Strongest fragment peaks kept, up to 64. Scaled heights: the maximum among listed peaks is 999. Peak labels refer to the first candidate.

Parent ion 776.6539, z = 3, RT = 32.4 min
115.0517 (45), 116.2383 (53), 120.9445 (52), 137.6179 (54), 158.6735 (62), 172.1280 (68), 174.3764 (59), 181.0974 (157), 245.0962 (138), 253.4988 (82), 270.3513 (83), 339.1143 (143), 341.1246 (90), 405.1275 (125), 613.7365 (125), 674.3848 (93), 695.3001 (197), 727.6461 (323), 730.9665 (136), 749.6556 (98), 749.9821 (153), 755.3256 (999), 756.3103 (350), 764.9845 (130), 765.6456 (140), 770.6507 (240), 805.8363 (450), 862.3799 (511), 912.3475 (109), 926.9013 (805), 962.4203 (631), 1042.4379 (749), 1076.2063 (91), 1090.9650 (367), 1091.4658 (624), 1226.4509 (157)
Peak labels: 962.42: b9 | 770.65: precursor-18^3+
Candidate peptides:
  GWSTSENSLNVMLESHMDC(+57.02)M (60%)
Precursor neutral mass: 2326.940 Da

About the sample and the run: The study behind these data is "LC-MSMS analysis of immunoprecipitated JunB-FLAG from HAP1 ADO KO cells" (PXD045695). The sample analysed here came from Homo sapiens. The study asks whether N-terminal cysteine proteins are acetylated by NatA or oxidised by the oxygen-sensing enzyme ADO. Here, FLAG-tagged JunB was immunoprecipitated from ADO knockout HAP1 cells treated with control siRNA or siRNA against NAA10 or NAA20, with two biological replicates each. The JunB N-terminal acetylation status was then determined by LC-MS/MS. Digestion enzyme: trypsin. Instrument: Orbitrap Eclipse; fragmentation: HCD.